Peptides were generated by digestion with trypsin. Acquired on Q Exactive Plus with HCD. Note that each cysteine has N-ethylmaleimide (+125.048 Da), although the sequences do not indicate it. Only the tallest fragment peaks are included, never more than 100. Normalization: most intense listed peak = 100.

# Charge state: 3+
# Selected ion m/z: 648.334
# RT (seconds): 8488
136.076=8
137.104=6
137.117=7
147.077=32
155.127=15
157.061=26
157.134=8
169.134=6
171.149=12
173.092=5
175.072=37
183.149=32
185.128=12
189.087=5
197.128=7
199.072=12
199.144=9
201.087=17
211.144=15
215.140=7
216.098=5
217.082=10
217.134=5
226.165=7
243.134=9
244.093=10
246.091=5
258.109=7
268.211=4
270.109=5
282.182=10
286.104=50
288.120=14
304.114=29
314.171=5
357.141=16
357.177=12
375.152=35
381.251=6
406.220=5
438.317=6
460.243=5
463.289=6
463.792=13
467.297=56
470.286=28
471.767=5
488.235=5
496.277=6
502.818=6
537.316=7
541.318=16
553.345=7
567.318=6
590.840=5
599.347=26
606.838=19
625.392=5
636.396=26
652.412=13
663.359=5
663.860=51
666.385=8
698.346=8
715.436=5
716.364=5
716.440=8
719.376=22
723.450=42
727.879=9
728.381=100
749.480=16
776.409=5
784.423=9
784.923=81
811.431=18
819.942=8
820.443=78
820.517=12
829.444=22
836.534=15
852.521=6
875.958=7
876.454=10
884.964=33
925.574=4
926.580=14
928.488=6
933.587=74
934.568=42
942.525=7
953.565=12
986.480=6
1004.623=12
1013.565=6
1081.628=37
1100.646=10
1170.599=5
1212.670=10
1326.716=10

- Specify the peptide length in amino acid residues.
  It has 17 residues.

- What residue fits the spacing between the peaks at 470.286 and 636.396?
  Taking the difference yields 166.110, in agreement with arginine (R) with a heavy SILAC label, residue mass 166.109.

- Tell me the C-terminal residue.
  Lysine (K).

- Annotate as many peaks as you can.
  137.117 = y1-H2O | 147.077 = a2 | 155.127 = y1 | 157.061 = b2-H2O | 157.134 = internal AL-CO | 173.092 = internal EA-CO | 175.072 = b2 | 185.128 = internal AL | 189.087 = internal SE-CO | 199.072 = internal SE-H2O | 201.087 = internal EA | 215.140 = internal LE-CO | 216.098 = internal EN-CO | 217.082 = internal SE | 226.165 = y2 | 243.134 = internal LE | 244.093 = internal EN | 246.091 = internal NM | 270.109 = internal SEA-H2O | 286.104 = b3-H2O | 288.120 = internal SEA | 304.114 = b3 | 314.171 = internal EAL | 357.141 = b4-H2O | 357.177 = internal LEN | 375.152 = b4 | 460.243 = a5 | 470.286 = y4 | 488.235 = b5 | 541.318 = y9^2+ | 606.838 = y10^2+ | 636.396 = y5 | 663.860 = y11^2+ | 719.376 = y12-H2O^2+ | 728.381 = y12^2+ | 749.480 = y6 | 776.409 = y13-NH3^2+ | 784.923 = y13^2+ | 811.431 = y14-H2O^2+ | 820.443 = y14^2+ | 820.517 = y7 | 875.958 = y15-H2O^2+ | 876.454 = y15-NH3^2+ | 884.964 = y15^2+ | 928.488 = y16^2+ | 934.568 = y8 | 1081.628 = y9 | 1212.670 = y10 | 1326.716 = y11

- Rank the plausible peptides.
  SSEALENMFNAIR(+10)PFAK(+8)
Match probability: 99%

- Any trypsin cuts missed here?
  Count: 0.

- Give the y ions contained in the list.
  y1, y2, y4, y5, y6, y7, y8, y9, y10, y11, y12, y13, y14, y15 and y16.

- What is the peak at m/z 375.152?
  What appears at m/z 375.152 is b4, namely the first 4 residues (SSEA), charge 1+.